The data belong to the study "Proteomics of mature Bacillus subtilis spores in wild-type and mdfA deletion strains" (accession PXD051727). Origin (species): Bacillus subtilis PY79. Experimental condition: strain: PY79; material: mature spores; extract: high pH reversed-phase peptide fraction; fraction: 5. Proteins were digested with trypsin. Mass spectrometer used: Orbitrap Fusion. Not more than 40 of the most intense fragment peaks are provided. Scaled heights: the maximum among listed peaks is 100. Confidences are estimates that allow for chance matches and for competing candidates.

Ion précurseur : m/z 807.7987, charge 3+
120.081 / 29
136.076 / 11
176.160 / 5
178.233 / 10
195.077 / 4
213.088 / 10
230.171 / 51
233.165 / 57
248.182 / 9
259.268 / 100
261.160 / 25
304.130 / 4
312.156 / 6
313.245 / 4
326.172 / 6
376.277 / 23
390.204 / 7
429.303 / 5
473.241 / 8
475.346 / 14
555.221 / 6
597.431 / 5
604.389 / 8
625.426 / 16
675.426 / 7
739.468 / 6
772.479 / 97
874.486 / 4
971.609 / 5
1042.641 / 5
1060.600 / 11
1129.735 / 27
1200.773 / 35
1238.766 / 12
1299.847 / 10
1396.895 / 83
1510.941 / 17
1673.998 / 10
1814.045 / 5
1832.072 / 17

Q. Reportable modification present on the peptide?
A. Reportable modification: yes; a TMT 6/10/11-plex tag on K13 and a TMT 6/10/11-plex tag on K18.

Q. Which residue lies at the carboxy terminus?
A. K, that is, lysine.

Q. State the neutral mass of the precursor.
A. First m/z − 1.00728, then × 3: 2420.374 Da.

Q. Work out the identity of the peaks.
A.
376.277	y1
475.346	y2
604.389	y3
675.426	y4
772.479	y5
1129.735	y6
1200.773	y7
1299.847	y8
1396.895	y9
1510.941	y10
1673.998	y11
1832.072	y13
261.160	b2
390.204	b3
473.241	b4-H2O
233.165	a2
429.303	internal AK[+229.1629]
625.426	internal PVAK[+229.1629]
120.081	F immonium
136.076	Y immonium
230.171	tag ion

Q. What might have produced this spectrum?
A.
#1 FIETVGTYNPVAK[+229.1629]PAEVK[+229.1629]	99%

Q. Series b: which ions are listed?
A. b2 and b3.

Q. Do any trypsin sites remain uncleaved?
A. None.

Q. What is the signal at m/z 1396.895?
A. The ion y9 accounts for m/z 1396.895: the last 9 residues (PVAKPAEVK), charge 1+.